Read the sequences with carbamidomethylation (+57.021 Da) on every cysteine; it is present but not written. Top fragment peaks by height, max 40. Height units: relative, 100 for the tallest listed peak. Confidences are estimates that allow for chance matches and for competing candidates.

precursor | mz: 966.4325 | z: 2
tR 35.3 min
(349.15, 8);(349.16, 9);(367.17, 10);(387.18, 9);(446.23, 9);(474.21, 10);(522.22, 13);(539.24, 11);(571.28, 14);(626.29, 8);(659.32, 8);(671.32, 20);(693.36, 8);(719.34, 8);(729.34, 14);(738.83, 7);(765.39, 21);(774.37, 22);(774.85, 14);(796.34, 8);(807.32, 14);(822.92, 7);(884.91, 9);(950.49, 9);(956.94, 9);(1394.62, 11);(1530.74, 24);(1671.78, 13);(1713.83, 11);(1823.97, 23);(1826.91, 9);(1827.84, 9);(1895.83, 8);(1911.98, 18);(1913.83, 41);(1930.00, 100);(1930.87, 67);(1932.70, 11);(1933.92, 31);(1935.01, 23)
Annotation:
m/z 349.15: y3-18
m/z 367.17: y3
m/z 387.18: b4
m/z 474.21: b5
m/z 522.22: y5-17
m/z 539.24: y5
m/z 571.28: b6
m/z 729.34: b8
Best candidate: TGLDSPTGFDSSDITANSF
Conf.: 90%
Mods: none | Formula: C82H122N20O34 | Error: +3.7 ppm | Backbone bonds with an ion: 6 of 18 | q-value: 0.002 | Taxon: Mus musculus | Precursor neutral mass: 1930.850 Da | Stretches of unproven order: T1-D4, T7-G8, F9-I14, T15-A16, N17-F19

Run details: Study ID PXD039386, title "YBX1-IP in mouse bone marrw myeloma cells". Taxon: Mus musculus. Experimental condition: material: bone marrow myeloma cells; treatment: immunoprecipitation with anti-YBX1 antibody; extract: YBX1 immunoprecipitate, in-gel trypsin digest. Digestion of the proteins employed trypsin. Instrument: Q Exactive HF, CID.